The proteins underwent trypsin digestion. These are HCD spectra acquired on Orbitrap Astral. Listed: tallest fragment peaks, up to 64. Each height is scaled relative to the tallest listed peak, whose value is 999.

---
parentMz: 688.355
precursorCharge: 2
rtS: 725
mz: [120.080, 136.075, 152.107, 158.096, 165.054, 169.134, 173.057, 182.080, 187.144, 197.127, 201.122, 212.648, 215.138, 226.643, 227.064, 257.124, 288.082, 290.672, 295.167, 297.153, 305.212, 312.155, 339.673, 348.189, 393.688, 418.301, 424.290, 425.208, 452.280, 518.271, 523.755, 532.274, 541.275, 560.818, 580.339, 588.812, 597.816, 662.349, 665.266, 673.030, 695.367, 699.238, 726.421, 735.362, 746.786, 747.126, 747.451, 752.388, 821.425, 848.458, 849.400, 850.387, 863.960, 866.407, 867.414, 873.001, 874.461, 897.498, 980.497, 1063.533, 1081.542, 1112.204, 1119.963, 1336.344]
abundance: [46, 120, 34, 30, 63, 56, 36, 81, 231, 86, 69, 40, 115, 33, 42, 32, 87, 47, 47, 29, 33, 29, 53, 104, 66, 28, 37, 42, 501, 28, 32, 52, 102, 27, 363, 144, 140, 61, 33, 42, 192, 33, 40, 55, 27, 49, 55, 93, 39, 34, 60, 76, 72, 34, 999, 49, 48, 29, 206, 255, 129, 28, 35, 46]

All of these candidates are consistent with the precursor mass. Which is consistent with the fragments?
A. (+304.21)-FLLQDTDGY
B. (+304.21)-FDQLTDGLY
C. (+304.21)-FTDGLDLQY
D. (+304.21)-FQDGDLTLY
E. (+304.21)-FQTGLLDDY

D fits best. Looking at matched b and y ions, we get 2 for A, 5 for B, 2 for C, 9 for D and 3 for E.

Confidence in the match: near certain
Fragment ions:
mz,ion
120.080,imm(F)
136.075,imm(Y)
173.057,int(DG)
182.080,y1
187.144,int(LT-CO)
197.127,int(LT-H2O)
215.138,int(LT)
288.082,int(DGD)
295.167,y2
305.212,intact tag
424.290,a1
452.280,b1
580.339,b2
695.367,b3
735.362,b4-NH3
752.388,b4
849.400,b5-H2O
850.387,b5-NH3
867.414,b5
980.497,b6
1063.533,b7-H2O
1081.542,b7